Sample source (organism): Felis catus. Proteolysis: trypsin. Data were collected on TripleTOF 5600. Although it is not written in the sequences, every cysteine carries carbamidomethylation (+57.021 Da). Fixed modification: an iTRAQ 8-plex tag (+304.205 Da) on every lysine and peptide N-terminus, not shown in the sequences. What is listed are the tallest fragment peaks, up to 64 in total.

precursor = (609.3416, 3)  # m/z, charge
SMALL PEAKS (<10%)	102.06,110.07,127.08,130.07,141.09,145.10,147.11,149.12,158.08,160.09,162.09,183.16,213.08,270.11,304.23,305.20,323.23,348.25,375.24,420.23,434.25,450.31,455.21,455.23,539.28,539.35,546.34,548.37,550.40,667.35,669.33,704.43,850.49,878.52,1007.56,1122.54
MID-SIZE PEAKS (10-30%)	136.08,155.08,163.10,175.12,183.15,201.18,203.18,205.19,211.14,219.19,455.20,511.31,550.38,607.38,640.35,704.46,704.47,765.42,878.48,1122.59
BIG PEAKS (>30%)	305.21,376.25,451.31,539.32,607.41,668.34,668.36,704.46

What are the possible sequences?
AYEPLEDPGVK
Reliability: very high

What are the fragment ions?
127.08 (PG-28 internal), 136.08 (imm. Y), 155.08 (PG internal), 183.15 (PL-28 internal), 211.14 (PL internal), 305.21 (tag ion), 348.25 (a1), 376.25 (b1), 451.31 (y1), 455.21 (PLED internal), 511.31 (a2), 539.32 (b2), 550.38 (y2), 607.41 (y3), 640.35 (a3), 668.36 (b3), 704.46 (y4), 765.42 (b4), 878.48 (b5), 1122.54 (b7)

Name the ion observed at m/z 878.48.
m/z: 878.48 | Ion: b5 | Description: the first 5 residues (AYEPL), charge 1+

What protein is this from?
Transaldolase (TALDO1, A0ABI7W701), residues 232 to 242.